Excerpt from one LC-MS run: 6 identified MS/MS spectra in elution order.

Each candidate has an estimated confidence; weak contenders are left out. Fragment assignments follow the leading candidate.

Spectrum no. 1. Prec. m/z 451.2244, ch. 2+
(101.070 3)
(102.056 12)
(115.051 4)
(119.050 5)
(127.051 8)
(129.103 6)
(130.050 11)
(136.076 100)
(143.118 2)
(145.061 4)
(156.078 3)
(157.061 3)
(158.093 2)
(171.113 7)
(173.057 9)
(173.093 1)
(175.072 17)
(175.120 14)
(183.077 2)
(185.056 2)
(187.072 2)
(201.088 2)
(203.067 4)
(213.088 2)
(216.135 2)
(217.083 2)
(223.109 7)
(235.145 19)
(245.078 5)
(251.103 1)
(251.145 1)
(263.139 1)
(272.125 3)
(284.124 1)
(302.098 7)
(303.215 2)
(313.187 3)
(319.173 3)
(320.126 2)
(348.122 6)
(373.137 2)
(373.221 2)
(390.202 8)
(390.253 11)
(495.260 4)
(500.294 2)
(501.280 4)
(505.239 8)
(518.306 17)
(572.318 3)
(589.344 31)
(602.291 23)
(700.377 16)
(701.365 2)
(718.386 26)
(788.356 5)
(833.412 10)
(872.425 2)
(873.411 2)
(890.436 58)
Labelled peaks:
mz,ion
175.120,y1 +R
319.173,y3 +SG
505.239,y5 +DA
602.291,y6 +P
788.356,y8 +GE
171.113,b2 +LG
158.093,y1-17
143.118,a2
102.056,E immonium
Leading candidate: LGEPDASGR
Conf.: 0.90

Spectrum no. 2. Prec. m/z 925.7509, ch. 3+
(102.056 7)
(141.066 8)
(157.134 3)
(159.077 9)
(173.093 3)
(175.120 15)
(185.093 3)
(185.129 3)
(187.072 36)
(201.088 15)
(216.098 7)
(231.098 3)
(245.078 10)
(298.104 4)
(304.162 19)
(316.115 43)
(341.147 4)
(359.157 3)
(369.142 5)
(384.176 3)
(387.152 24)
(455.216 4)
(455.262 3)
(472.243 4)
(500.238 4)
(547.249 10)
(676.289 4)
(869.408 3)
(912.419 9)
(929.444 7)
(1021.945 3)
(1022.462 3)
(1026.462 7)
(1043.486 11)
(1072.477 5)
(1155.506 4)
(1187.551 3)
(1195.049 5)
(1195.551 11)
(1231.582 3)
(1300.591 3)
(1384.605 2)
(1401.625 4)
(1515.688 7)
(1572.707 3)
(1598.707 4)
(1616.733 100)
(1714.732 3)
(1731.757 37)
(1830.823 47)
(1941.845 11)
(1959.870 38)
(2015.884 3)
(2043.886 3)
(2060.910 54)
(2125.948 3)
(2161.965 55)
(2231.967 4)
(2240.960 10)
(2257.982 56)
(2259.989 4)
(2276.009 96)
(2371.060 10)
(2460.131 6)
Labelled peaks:
mz,ion
175.120,y1 +R
304.162,y2 +E
547.249,y5 +GGE
676.289,y6 +E
929.444,y8 +PR
1043.486,y9 +N
1300.591,y11 +QE
1515.688,y13 +NT
1616.733,y14 +T
1731.757,y15 +D
1830.823,y16 +V
1959.870,y17 +E
2060.910,y18 +T
2161.965,y19 +T
2276.009,y20 +N
1195.049,y21^2+ +L
2460.131,y22 +A
187.072,b2 +AD
316.115,b3 +E
387.152,b4 +A
500.238,b5 +L
912.419,y8-17
1155.506,y10-17
1384.605,y12-17
1598.707,y14-18
1941.845,y17-18
2043.886,y18-17
1072.477,y19-18^2+
2257.982,y20-18
298.104,b3-18
369.142,b4-18
1714.732,b16-18
159.077,a2
359.157,a4
472.243,a5
157.134,int. AL-28
173.093,int. EA-28
185.129,int. AL
201.088,int. EA
216.098,int. NT
231.098,int. TE
245.078,int. DE
341.147,int. ENP
102.056,E immonium
1195.551,y21^2+ isotope
Leading candidate: ADEALNTTEVDTNTQENPREGGEER
Conf.: 0.99

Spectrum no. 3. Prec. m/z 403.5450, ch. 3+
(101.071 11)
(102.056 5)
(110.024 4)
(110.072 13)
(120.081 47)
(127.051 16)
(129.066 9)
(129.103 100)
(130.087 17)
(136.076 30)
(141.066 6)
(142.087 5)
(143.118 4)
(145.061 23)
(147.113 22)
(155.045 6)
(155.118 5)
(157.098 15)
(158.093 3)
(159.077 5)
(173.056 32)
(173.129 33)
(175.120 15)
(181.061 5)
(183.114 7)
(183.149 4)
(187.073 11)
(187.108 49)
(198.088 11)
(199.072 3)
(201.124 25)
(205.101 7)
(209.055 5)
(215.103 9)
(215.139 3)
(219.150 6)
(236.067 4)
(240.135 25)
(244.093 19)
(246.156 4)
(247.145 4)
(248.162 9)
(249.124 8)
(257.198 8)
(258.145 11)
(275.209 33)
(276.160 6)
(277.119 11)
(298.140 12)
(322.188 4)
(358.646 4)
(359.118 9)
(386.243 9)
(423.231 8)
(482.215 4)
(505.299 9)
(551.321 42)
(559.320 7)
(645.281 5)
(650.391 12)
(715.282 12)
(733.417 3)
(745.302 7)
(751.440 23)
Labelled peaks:
mz,ion
147.113,y1 +K
275.209,y2 +K
551.321,y4 +FE
276.160,y4^2+
650.391,y5 +V
751.440,y6 +T
173.056,b2 +DG
244.093,b3 +A
359.118,b4 +D
129.103,y1-18
130.087,y1-17
257.198,y2-18
386.243,y3-18
733.417,y6-18
155.045,b2-18
145.061,a2
102.056,E immonium
120.081,F immonium
Leading candidate: DGADVTVFEKK
Conf.: 0.99

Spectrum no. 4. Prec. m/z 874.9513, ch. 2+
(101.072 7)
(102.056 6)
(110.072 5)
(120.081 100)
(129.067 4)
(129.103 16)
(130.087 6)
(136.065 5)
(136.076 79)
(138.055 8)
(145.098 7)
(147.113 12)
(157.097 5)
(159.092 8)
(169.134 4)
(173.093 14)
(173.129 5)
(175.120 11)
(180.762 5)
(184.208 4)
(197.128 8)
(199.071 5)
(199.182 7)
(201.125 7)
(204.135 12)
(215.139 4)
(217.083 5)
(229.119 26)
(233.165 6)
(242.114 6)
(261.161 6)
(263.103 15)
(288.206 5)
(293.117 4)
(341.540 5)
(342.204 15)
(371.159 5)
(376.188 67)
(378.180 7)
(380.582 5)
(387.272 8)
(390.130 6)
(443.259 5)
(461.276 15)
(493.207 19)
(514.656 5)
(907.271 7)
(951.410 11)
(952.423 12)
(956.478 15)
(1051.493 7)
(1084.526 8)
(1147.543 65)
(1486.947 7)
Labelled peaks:
mz,ion
147.113,y1 +K
378.180,y3 +C(cam)A
493.207,y4 +D
951.410,y10
1147.543,y12 +PV
229.119,b2 +LD
376.188,b3 +F
129.103,y1-18
130.087,y1-17
201.125,a2
157.097,int. VG
169.134,int. PV-28
197.128,int. PV
233.165,int. FI-28
261.161,int. FI
263.103,int. DF
120.081,F immonium
Leading candidate: LDFILPVGGGSSIDC(cam)AK
Conf.: 0.90

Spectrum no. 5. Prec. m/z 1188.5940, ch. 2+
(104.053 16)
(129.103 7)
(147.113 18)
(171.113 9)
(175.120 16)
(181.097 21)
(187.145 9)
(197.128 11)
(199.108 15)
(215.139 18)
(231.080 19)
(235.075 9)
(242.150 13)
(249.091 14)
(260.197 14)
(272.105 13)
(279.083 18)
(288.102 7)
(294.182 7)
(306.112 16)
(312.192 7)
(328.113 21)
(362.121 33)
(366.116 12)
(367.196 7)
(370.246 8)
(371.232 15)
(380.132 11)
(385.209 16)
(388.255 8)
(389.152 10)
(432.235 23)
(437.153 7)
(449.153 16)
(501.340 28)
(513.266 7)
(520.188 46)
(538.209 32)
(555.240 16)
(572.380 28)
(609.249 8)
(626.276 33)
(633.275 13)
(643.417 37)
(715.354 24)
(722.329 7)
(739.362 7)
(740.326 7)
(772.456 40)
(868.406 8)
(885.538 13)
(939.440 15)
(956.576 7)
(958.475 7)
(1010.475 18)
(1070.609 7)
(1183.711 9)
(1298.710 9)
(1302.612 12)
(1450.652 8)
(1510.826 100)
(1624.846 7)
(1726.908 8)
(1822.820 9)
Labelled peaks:
mz,ion
147.113,y1 +K
260.197,y2 +L
388.255,y3 +Q
501.340,y4 +L
572.380,y5 +A
643.417,y6 +A
772.456,y7 +E
885.538,y8 +I
956.576,y9 +A
1070.609,y10 +N
1183.711,y11 +L
1298.710,y12 +D
1510.826,y14 +PD
1624.846,y15 +N
306.112,b3 +ASM(ox)
437.153,b4 +M
538.209,b5 +T
129.103,y1-18
370.246,y3-18
371.232,y3-17
288.102,b3-18
520.188,b5-18
633.275,b6-18
187.145,int. TI-28
197.128,int. TI-18
215.139,int. TI
235.075,int. SM(ox)
242.150,int. LQ
279.083,int. M(ox)M
328.113,int. PDD
362.121,int. M(ox)MT-18
366.116,int. SM(ox)M
380.132,int. M(ox)MT
385.209,int. AIEA
555.240,int. PDDLN
626.276,int. PDDLNA
104.053,M immonium
Leading candidate: ASM(ox)MTITNPDDLNAIEAALQLK
Conf.: 0.95

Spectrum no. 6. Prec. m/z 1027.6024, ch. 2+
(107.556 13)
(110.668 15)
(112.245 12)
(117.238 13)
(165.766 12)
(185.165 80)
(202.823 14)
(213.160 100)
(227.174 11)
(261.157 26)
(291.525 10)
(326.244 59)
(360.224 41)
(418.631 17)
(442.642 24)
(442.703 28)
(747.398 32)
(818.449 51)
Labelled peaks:
mz,ion
261.157,y3 +GGK
360.224,y4 +V
747.398,y9
818.449,y10 +A
213.160,b2 +IV
326.244,b3 +L
185.165,a2
227.174,int. LL
Leading candidate: IVLLNDTVAALLAGASTAVGGK
Conf.: 0.90

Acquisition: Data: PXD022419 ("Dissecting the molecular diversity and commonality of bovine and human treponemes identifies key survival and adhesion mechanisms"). Peptides were produced with trypsin as the protease. For these measurements the instrument was Q Exactive.